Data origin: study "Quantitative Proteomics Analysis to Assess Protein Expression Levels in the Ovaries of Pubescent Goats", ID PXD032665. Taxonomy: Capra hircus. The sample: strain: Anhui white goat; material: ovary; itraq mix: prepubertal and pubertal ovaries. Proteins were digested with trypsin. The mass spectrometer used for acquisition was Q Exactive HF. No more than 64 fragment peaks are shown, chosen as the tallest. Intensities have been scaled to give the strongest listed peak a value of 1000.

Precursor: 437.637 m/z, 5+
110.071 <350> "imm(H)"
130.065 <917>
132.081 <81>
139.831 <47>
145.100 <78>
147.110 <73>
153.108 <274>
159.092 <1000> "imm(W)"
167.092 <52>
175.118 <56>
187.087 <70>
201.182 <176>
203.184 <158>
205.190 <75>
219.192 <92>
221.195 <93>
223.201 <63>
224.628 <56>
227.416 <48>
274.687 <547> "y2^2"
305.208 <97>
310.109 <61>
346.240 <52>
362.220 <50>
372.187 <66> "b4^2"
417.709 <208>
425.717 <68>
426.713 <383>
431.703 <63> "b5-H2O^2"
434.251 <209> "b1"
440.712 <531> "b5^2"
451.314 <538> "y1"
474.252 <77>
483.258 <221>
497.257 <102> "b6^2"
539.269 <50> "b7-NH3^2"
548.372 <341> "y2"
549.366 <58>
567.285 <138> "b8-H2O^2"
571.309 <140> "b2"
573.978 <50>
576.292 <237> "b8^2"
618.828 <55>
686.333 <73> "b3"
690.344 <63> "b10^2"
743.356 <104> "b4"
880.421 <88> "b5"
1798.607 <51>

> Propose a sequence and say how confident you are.
[iTRAQ8plex]-EHN[Deamidated]GHITGIDWAPK[iTRAQ8plex] (99%)

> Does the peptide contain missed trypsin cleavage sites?
No, none.

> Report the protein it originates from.
Actin-related protein 2/3 complex subunit (ARPC1A, A0A452EHP3), residues 50 to 63 (shared; other genes: 2).

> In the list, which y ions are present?
y1 and y2.

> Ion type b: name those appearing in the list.
b1, b2, b3, b4, b5, b6, b8 and b10.